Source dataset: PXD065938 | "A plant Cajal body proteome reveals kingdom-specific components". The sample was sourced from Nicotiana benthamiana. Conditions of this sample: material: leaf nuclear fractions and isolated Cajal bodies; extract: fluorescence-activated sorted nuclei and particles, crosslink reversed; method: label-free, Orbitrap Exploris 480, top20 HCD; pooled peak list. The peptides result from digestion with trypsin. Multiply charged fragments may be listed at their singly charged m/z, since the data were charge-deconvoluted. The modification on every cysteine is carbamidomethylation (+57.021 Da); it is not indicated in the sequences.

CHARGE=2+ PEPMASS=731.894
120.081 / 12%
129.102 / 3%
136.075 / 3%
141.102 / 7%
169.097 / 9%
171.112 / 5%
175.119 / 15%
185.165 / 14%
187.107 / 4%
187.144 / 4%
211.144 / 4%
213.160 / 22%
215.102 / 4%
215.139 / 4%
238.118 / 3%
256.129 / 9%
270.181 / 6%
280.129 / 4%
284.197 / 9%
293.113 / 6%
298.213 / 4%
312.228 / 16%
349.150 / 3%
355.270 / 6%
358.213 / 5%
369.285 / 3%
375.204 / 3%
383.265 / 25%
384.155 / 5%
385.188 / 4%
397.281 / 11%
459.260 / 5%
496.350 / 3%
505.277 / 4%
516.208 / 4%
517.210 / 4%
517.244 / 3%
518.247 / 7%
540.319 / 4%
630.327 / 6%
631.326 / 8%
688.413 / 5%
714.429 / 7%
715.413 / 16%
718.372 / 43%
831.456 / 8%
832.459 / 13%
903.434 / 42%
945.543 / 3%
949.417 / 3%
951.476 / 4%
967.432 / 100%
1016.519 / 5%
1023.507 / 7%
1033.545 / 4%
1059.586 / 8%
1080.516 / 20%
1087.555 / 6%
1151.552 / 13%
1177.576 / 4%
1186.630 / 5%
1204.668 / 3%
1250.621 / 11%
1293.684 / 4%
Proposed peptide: IVVALPTM(ox)VTSCR
Assignment confidence: fairly high, 90%
Could also be: none close
Modified residues: oxidation on M8 | Elemental formula: C62H111N17O19S2 | Calculated mass: 1461.7684 Da | Explained intensity: 53%
Peak identities:
- y_1, 175.119
- a_2, 185.165
- b_2, 213.160
- internal VVA, 270.181
- internal VAL, 284.197
- b_3, 312.228
- a_4, 355.270
- b_4, 383.265
- b_5, 496.350
- y_8-CH4SO, 903.434
- y_8-H2O, 949.417
- y_8, 967.432
- y_9-CH4SO, 1016.519
- y_9, 1080.516
- y_10-CH4SO, 1087.555
- y_10, 1151.552
- y_11-CH4SO, 1186.630
- y_11, 1250.621